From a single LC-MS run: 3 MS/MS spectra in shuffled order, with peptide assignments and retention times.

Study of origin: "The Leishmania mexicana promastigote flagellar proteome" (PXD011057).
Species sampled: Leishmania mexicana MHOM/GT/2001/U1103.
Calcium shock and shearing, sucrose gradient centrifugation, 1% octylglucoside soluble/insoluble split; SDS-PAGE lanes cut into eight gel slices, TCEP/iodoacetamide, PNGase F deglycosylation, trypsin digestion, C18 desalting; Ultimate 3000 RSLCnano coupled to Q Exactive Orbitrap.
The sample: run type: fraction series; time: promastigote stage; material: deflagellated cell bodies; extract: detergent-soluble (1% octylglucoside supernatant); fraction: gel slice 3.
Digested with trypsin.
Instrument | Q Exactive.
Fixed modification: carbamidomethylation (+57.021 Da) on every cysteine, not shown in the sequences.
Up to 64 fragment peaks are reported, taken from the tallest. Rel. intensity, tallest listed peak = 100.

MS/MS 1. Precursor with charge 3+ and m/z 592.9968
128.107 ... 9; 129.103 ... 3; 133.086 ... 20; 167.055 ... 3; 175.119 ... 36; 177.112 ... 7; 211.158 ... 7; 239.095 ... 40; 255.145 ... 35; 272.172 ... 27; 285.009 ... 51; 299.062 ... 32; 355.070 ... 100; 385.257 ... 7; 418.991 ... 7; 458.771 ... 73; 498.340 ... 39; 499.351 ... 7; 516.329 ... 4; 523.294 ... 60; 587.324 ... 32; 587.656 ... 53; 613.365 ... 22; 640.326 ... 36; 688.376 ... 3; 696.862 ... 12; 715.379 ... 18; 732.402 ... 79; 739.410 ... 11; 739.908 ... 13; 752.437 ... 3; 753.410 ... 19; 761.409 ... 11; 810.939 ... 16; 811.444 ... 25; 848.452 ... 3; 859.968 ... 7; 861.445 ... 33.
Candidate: RVFITDEFRDLLPR - 0.99
Identified fragments:
175.119	y1
272.172	y2
385.257	y3
498.340	y4
613.365	y5
458.771	y7(2+)
523.294	y8(2+)
761.409	y12(2+)
810.939	y13(2+)
516.329	b4
732.402	b6
861.445	b7
640.326	b10(2+)
696.862	b11(2+)
753.410	b12(2+)
255.145	y2-NH3
752.437	y6-NH3
715.379	b6-NH3
587.324	precursor-NH3(3+)
587.656	precursor-NH3(3+) isotope
811.444	y13(2+) isotope
tR = 37.0 min

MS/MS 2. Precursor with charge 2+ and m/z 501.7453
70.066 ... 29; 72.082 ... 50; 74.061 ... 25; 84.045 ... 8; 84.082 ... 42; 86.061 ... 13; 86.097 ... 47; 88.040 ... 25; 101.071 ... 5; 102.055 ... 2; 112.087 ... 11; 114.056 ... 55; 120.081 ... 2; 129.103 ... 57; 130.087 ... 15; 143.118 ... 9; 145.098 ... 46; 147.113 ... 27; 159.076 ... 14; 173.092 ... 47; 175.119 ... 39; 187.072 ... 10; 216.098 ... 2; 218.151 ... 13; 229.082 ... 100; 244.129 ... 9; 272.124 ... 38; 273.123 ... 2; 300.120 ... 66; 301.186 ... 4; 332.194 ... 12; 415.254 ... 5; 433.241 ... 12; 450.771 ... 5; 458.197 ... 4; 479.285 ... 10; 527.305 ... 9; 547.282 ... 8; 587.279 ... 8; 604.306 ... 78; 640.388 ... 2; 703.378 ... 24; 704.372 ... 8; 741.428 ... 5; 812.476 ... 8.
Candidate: (ac)-ADAVGNTNAK - 0.99
Identified fragments:
147.113	y1
218.151	y2
332.194	y3
433.241	y4
547.282	y5
604.306	y6
703.378	y7
114.056	b1
229.082	b2
300.120	b3
129.103	y1-H2O
130.087	y1-NH3
587.279	y6-NH3
86.061	a1
272.124	a3
159.076	internal DA-CO
187.072	internal DA
216.098	internal NT
273.123	internal GNT
72.082	imm. V
74.061	imm. T
84.082	imm. K-NH3
88.040	imm. D
tR = 20.9 min

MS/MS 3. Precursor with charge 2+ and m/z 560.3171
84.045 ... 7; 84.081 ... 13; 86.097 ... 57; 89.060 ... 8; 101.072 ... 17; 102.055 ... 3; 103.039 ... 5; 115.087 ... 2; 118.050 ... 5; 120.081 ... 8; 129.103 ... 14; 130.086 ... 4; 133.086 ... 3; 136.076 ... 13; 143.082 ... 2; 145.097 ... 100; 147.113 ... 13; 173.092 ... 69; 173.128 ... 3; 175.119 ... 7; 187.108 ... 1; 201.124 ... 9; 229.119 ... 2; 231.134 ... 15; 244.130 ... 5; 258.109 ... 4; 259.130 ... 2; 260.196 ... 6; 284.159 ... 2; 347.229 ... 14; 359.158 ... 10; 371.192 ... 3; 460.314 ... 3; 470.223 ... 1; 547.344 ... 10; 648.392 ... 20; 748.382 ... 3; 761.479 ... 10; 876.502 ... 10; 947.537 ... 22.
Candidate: TAADITSLSLK - 0.99
Identified fragments:
147.113	y1
260.196	y2
347.229	y3
460.314	y4
547.344	y5
648.392	y6
761.479	y7
876.502	y8
947.537	y9
173.092	b2
244.130	b3
359.158	b4
129.103	y1-H2O
130.086	y1-NH3
145.097	a2
115.087	internal AA-CO
143.082	internal AA
173.128	internal SL-CO
201.124	internal SL
229.119	internal DI
258.109	internal AAD
371.192	internal AADI
84.081	imm. K-NH3
86.097	imm. L/I
tR = 30.4 min